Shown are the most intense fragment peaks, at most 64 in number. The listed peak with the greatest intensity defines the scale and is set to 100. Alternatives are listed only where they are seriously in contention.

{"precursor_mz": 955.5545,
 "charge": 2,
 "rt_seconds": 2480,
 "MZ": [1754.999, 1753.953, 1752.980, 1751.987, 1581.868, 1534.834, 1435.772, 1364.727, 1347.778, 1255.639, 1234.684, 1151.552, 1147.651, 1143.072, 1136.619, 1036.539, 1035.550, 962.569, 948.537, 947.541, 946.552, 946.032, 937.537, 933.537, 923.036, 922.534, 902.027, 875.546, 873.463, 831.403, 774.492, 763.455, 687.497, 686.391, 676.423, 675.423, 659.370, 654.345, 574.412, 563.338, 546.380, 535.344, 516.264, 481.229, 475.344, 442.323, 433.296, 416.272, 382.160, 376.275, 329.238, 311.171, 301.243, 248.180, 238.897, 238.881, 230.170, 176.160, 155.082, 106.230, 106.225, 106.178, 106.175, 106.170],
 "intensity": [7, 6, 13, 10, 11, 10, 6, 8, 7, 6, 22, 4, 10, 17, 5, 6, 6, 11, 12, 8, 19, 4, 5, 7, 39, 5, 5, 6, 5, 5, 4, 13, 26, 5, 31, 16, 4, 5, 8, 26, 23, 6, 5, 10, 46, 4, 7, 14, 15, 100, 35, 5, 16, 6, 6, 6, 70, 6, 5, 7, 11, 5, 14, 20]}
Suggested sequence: [+229.1629]-VSFISGQSTVEAVK[+229.1629]
Estimated confidence: 99%
Mods: a TMT 6/10/11-plex tag on the N-terminus and a TMT 6/10/11-plex tag on K14
Formula: C80[13C]8H146N18[15N]2O26
Precursor mass error: +1.0 ppm
Backbone bonds with an ion: 12 of 13
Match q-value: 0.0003
Measured neutral mass: 1909.094 Da
Peak labels: 376.275 is y1, 475.344 is y2, 546.380 is y3, 675.423 is y4, 774.492 is y5, 875.546 is y6, 962.569 is y7, 1147.651 is y9, 1234.684 is y10, 1347.778 is y11, 1581.868 is y13, 329.238 is b1, 416.272 is b2, 563.338 is b3, 676.423 is b4, 763.455 is b5, 948.537 is b7, 1136.619 is b9, 1364.727 is b11, 1435.772 is b12, 1534.834 is b13, 301.243 is a1, 535.344 is a3, 946.552 is precursor-H2O++, 230.170 is intact tag

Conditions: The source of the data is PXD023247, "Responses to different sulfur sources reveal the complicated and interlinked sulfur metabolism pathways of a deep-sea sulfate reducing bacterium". The analysed material came from Oceanidesulfovibrio marinus. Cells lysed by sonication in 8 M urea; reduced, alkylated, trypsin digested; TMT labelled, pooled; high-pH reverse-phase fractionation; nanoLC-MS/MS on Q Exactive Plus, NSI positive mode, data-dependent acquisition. Sample conditions: run type: fraction series; strain: CS1; material: cells. The proteins underwent trypsin digestion. Fragmentation by HCD; spectra measured on Q Exactive Plus.